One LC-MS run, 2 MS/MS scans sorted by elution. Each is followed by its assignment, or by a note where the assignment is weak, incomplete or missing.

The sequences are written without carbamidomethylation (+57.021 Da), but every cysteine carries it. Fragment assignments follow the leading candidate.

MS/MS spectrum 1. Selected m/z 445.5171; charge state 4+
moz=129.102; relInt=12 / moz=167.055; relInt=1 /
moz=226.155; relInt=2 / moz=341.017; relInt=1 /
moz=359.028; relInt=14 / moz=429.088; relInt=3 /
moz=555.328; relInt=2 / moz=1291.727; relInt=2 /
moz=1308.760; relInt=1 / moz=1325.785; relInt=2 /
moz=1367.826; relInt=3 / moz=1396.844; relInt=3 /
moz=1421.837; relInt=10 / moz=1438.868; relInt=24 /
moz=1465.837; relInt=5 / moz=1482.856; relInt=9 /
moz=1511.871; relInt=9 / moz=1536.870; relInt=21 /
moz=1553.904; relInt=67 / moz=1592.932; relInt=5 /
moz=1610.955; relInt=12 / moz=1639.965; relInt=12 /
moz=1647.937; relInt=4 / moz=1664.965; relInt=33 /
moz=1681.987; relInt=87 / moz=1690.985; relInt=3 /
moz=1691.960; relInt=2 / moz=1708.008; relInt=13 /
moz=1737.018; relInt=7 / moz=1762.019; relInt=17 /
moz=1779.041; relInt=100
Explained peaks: 226.155: b2; 1308.760: y11-NH3; 1325.785: y11; 1421.837: y12-NH3; 1438.868: y12; 1536.870: y13-NH3; 1553.904: y13; 1664.965: y14-NH3; 1681.987: y14; 1779.041: precursor
Shortlist:
* PKDIQLARRIRGERA 90%

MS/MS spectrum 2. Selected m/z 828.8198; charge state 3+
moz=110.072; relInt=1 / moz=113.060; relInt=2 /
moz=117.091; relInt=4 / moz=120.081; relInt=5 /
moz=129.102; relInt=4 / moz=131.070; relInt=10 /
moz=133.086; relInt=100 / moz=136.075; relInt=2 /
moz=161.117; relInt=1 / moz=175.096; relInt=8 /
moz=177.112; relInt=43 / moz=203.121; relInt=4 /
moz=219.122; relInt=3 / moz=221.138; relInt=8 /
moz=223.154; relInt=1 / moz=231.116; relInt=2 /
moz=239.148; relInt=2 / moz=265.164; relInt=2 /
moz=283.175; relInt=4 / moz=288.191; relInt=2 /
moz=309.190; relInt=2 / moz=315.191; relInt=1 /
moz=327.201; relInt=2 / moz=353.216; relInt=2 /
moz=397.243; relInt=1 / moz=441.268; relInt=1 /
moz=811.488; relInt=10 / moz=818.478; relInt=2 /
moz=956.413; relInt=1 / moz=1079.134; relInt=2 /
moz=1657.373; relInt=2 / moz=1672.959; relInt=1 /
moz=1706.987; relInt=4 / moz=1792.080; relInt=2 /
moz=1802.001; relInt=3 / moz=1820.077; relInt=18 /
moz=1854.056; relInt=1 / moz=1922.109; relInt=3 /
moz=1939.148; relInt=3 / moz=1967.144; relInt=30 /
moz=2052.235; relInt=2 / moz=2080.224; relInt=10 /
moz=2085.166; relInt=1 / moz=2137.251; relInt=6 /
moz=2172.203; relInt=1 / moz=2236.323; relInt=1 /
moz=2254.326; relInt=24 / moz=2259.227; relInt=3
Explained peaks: 120.081: Imm-F; 136.075: Imm-Y; 203.121: a2; 231.116: b2; 288.191: y3; 1079.134: y20++; 2236.323: y21-H2O; 2254.326: y21
Shortlist:
* MVPPVQVSPLIKLGRYSALFLGV 30%
* anything else 70%

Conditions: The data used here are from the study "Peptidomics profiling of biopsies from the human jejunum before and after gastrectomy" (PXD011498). Origin (species): Homo sapiens. Sample details: material: jejunum biopsy tissue; extract: peptides, guanidine HCl homogenate, acetonitrile precipitation, HLB solid phase extraction, reduced and alkylated. Data were acquired on peptides that had not been treated with a protease. MS used: Q Exactive.